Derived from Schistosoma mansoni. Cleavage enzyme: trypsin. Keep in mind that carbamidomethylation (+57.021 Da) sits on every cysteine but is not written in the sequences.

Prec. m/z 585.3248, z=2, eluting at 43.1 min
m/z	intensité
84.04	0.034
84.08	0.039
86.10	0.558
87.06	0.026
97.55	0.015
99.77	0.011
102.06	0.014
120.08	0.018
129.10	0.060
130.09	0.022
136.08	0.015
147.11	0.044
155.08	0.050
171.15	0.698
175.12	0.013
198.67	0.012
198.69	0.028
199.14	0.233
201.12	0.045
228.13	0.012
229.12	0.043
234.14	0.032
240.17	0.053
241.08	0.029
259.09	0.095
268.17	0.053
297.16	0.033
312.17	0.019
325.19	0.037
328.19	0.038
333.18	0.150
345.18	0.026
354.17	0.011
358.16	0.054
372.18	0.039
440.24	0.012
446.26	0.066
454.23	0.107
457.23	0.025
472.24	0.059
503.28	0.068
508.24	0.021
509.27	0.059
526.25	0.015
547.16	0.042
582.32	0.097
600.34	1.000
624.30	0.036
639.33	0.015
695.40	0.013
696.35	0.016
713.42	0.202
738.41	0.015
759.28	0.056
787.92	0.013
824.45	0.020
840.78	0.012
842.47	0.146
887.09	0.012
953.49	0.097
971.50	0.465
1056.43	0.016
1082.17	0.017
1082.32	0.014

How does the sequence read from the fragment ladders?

Precursor m/z 585.3248, charge 2+, neutral mass 1168.635 Da.

Stepping through the y ions from the C-terminus, beginning from water plus a proton (19.018):
y1 147.11: +128.09 = K
y? 333.18: +186.07 = a gap consistent with W, or A + D, or E + G
y? 446.26: +113.08 = L/I
y? 503.28: +57.02 = G
y? 600.34: +97.06 = P
y? 713.42: +113.08 = L/I
y? 842.47: +129.05 = E
y? 971.50: +129.03 = E
Last y ion to MH+: 198.14 = tentatively V + V

Start at 1.007 (a proton) and follow the b series from the N-terminus:
b2 199.14: +198.13 = tentatively V + V
b3 328.19: +129.05 = E
b4 457.23: +129.04 = E

From these steps alone: {198.13}EELPGL{186.07}K. Any L could be I.

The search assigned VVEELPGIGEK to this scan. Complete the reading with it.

198.13 Da is VV, whose residues add up to 198.137.
186.07 Da is GE, whose residues add up to 186.064.
Total: 1168.634 Da calculated, 1168.635 Da from the precursor.

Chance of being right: 0.99
Ions assigned: 600.34 = y6, 171.15 = a2, 86.10 = imm(L/I), 971.50 = y9, 199.14 = b2, 713.42 = y7, 333.18 = y3, 842.47 = y8, 454.23 = int(PGIGE), 582.32 = y6-H2O, 953.49 = y9-H2O, 259.09 = int(EE), 503.28 = y5, 446.26 = y4, 129.10 = y1-H2O, 358.16 = int(VEE), 268.17 = int(LPG), 155.08 = int(PG), 201.12 = int(VE-CO), 147.11 = y1, 229.12 = int(VE), 84.08 = imm(K-NH3), 372.18 = int(EEL), 328.19 = b3, 325.19 = int(PGIG), 84.04 = imm(E-H2O), 241.08 = int(EE-H2O), 457.23 = b4, 130.09 = y1-NH3, 824.45 = y8-H2O, 102.06 = imm(E), 228.13 = int(GIG), 354.17 = int(EEL-H2O)